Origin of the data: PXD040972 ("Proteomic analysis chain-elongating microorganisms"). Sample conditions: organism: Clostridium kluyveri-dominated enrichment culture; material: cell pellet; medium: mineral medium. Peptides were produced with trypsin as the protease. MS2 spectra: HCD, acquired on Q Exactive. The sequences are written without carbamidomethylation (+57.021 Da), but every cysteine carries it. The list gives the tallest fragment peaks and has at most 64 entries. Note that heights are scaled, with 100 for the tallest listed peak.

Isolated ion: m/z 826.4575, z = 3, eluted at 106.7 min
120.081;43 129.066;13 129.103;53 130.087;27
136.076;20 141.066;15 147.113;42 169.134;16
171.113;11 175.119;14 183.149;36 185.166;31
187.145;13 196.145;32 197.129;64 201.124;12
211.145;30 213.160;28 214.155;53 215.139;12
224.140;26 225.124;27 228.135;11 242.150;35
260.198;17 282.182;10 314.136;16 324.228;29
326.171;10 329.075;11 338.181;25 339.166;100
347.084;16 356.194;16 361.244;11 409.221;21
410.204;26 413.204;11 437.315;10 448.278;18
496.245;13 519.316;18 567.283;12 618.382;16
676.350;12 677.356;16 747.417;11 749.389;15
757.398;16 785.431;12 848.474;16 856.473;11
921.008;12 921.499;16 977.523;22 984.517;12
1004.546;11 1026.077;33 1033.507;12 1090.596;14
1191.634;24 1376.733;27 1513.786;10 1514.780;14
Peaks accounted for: 147.113 is y(1) +K | 260.198 is y(2) +I | 361.244 is y(3) +T | 448.278 is y(4) +S | 519.316 is y(5) +A | 618.382 is y(6) +V | 747.417 is y(7) +E | 848.474 is y(8) +T | 977.523 is y(9) +E | 1090.596 is y(10) +L | 1376.733 is y(13) +GQT | 1513.786 is y(14) +H | 757.398 is y(14)++ | 921.008 is y(17)++ +LLT | 1026.077 is y(19)++ +PI | 242.150 is b(2) +QL | 356.194 is b(3) +N | 129.103 is y(1)-H2O | 130.087 is y(1)-NH3 | 224.140 is b(2)-H2O | 225.124 is b(2)-NH3 | 338.181 is b(3)-H2O | 339.166 is b(3)-NH3 | 409.221 is b(4)-H2O | 410.204 is b(4)-NH3 | 921.499 is b(17)-H2O++ | 214.155 is a(2) | 171.113 is internal VA | 183.149 is internal PI-CO | 187.145 is internal LT-CO | 197.129 is internal LT-H2O | 211.145 is internal PI | 215.139 is internal LT | 228.135 is internal LN | 282.182 is internal API | 324.228 is internal PIL | 437.315 is internal PILL | 1514.780 is y(14) 13C
Sequence: QLNAPILLTHGQTLETEVASTIK - 0.99
Molecular formula: C109H185N29O36
Mass error: -1.2 ppm
Explained intensity: 68%
Cleavages seen: 16 of 22
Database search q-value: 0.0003
Observed mass: 2476.351 Da
Order not fixed by the main ion series: Q1-L2, P5-I6, L7-T9, G11-T13